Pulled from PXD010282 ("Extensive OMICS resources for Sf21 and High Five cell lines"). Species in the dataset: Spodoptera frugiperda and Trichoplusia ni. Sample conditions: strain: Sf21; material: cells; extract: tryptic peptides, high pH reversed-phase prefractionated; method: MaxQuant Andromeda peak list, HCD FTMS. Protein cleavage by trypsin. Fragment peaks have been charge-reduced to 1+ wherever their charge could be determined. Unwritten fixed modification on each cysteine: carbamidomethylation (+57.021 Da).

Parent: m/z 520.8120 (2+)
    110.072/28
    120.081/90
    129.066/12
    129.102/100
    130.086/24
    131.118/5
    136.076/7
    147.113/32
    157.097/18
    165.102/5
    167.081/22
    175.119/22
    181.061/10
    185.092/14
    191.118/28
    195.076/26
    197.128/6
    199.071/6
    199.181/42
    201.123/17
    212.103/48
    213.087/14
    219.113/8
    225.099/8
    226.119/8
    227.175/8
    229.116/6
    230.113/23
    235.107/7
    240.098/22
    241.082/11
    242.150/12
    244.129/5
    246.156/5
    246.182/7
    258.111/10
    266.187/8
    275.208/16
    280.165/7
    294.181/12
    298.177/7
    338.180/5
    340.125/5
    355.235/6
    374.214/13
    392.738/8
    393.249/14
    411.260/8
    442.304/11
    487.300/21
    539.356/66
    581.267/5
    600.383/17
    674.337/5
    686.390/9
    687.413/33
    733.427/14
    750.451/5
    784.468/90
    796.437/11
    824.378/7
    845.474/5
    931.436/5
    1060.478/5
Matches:
* LLQM[+15.9949]PPVVK [99%]
PTMs: oxidation on M4
Monoisotopic mass: 1039.6100 Da
Mass error: -0.5 ppm
Share of listed intensity explained: 27%
Bonds covered: 6 of 8
Precursor neutral mass: 1039.609 Da
Residues whose order the peaks leave open: P6-V7
Peak identities: y1-H2O at 129.102 | y1-NH3 at 130.086 | y1 at 147.113 | a2 at 199.181 | b2 at 227.175 | y2 at 246.182 | b3 at 355.235 | y4 at 442.304 | y5 at 539.356 | y6 at 686.390 | y7-CH4SO at 750.451